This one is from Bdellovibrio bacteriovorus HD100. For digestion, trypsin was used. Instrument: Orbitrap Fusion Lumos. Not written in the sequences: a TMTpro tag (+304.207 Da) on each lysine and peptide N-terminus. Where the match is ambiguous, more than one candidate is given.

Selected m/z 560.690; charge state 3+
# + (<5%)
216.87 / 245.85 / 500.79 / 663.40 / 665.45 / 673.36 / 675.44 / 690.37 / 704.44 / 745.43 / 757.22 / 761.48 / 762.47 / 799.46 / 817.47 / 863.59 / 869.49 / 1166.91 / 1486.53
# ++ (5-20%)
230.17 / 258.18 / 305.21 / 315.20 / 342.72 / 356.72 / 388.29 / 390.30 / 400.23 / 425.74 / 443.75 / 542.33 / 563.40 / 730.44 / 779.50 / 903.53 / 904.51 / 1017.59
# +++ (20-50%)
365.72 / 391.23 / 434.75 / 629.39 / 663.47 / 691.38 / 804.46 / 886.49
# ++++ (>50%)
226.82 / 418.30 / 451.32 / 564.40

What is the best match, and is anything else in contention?
1) LPNTSSLVLK (prob. 99%)

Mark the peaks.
[(451.32, "y1"), (564.40, "y2"), (418.30, "b1"), (886.49, "b6-H2O"), (629.39, "b3"), (663.47, "y3"), (904.51, "b6"), (305.21, "cleaved tag"), (1017.59, "b7"), (730.44, "b4"), (390.30, "a1"), (799.46, "b5-H2O"), (863.59, "y5"), (817.47, "b5")]

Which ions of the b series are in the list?
b1, b3, b4, b5, b6 and b7.

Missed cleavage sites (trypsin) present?
There are none.

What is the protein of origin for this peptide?
cysteine desulfurase (sufS, Q6MLR8), residues 303 to 312.